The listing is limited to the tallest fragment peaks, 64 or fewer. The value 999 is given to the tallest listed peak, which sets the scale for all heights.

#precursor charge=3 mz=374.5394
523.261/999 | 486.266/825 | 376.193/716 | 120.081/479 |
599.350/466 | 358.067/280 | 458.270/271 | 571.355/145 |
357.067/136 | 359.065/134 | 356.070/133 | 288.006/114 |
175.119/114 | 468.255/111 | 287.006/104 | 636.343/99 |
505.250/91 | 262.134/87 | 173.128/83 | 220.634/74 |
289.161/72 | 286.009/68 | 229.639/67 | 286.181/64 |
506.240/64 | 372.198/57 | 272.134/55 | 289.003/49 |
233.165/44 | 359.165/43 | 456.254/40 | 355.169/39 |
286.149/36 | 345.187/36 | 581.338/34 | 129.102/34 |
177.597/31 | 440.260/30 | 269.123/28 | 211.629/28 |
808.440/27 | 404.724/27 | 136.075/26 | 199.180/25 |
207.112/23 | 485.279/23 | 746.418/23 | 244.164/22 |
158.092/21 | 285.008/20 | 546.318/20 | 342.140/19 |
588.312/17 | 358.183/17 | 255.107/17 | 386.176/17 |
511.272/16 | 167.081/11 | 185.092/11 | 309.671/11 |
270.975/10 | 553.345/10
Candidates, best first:
1. ERSILFSNR (0.99)
Mods: none
Molecular formula: C48H80N16O15
Mass error: -2.3 ppm
Neutral mass: 1120.596 Da
Annotated peaks:
ion	m/z
immonium F	120.081
y1-NH3	158.092
y1	175.119
y4++	262.134
b2-NH3	269.123
y2-NH3	272.134
b2	286.149
y2	289.161
y5-H2O++	309.671
a3	345.187
b3-H2O	355.169
y3-H2O	358.183
y3-NH3	359.165
y3	376.193
a4	458.270
b4-H2O	468.255
b4	486.266
y4-H2O	505.250
y4-NH3	506.240
y4	523.261
a5	571.355
b5-H2O	581.338
b5	599.350
y5	636.343
b6	746.418

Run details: The sample was taken from Homo sapiens. The protease here was trypsin. Tandem mass spectra were obtained by HCD.